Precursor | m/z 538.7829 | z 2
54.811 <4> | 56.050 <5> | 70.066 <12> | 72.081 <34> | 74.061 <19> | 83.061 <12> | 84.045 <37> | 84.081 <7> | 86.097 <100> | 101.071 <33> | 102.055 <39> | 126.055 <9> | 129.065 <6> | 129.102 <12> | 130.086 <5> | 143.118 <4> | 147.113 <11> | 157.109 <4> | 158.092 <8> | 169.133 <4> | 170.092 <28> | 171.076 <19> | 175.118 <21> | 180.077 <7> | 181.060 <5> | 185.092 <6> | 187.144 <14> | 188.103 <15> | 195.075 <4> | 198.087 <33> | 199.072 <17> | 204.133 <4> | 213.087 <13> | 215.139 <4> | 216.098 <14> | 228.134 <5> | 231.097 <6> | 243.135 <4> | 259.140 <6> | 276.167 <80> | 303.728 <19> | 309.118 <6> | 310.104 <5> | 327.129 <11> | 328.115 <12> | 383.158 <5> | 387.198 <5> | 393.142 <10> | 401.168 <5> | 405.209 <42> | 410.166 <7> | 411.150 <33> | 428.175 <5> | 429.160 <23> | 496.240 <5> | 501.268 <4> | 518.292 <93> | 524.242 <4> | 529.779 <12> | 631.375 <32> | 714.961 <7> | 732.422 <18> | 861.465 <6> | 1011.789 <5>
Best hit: QSETILETR
Confidence in the match: firm
Competing matches: none found
Explained intensity: 70% | Bond coverage: 7 of 8 | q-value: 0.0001 | Observed mass: 1075.551 Da
Ions assigned:
ion	m/z
imm T	74.061
imm E-H2O	84.045
imm L/I	86.097
a1	101.071
imm E	102.055
y1-H2O	157.109
y1-NH3	158.092
y1	175.118
TI-CO internal	187.144
a2	188.103
b2-H2O	198.087
b2-NH3	199.072
ET-H2O internal	213.087
TI internal	215.139
b2	216.098
ET internal	231.097
LE internal	243.135
y2-NH3	259.140
y2	276.167
b3-H2O	327.129
b3-NH3	328.115
y3-H2O	387.198
y3	405.209
b4-H2O	428.175
b4-NH3	429.160
y4-NH3	501.268
y4	518.292
precursor-H2O(2+)	529.779
y5	631.375
y6	732.422
y7	861.465

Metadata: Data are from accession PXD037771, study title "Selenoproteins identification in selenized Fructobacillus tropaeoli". This sample is of Fructobacillus tropaeoli origin. Cell-free extract separated by SEC (Superdex 200) with ICP-MS detection of Se; main peak collected, reduced (DTT), alkylated (iodoacetamide), trypsin digested on filter; nanoLC C18 90 min gradient, Q Exactive HF MS/MS. Sample details: strain: CRL 2034; material: cell-free extract; medium: MRSf; time: 24 h growth; extract: size-exclusion chromatography selenium peak fraction, trypsin digest. The digest was prepared with trypsin. Data were collected with HCD fragmentation on Q Exactive HF.